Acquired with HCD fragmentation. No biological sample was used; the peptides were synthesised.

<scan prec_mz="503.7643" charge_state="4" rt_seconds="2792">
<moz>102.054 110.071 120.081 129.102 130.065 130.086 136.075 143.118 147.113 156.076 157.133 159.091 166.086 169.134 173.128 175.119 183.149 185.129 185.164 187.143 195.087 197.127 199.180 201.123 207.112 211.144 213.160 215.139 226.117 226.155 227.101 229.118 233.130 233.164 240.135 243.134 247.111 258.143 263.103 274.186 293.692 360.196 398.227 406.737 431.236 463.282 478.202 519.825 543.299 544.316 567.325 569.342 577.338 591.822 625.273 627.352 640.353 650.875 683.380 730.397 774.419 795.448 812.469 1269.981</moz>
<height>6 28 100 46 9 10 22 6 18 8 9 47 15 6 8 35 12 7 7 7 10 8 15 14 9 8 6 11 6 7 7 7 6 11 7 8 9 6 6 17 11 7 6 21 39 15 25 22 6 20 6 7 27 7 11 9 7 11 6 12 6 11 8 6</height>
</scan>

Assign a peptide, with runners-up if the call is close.
HGGPEFSFDLLPEARAIR
Estimated confidence: high

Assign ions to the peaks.
120.081: imm. F | 175.119: y1 | 110.071: imm. H | 577.338: y10²⁺ | 478.202: b5 | 519.825: y9²⁺ | 406.737: y7²⁺ | 463.282: y8²⁺ | 650.875: y11²⁺ | 795.448: y7-NH3 | 293.692: y5²⁺ | 625.273: b6 | 195.087: b2 | 812.469: y7 | 569.342: y5-NH3 | 102.054: imm. E | 398.227: y7-NH3²⁺